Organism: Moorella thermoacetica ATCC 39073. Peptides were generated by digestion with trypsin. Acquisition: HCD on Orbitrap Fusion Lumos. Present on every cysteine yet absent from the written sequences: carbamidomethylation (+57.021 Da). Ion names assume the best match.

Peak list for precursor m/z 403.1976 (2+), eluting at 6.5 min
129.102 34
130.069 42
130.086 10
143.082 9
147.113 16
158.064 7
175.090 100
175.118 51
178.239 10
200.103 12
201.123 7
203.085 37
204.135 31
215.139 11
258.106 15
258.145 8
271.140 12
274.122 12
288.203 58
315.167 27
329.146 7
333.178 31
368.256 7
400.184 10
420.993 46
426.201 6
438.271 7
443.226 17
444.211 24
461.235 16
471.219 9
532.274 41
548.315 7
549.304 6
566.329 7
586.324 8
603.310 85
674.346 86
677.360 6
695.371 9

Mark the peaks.
175.090	a(2)
674.346	y(7)
603.310	y(6)
532.274	y(5)
203.085	b(2)
129.102	y(1)-H2O
204.135	y(2)
333.178	y(3)
315.167	y(3)-H2O
444.211	y(4)-NH3
443.226	y(4)-H2O
461.235	y(4)
147.113	y(1)
200.103	int AQ
271.140	int AAQ
274.122	b(3)
400.184	int AAQE
130.086	y(1)-NH3
143.082	int AA
329.146	int AQE

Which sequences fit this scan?
MAAAQEGK
Reliability: high
Other possibilities: none found

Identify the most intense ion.
What appears at m/z 175.090 is a(2), namely the first 2 residues (MA), charge 1+, minus CO.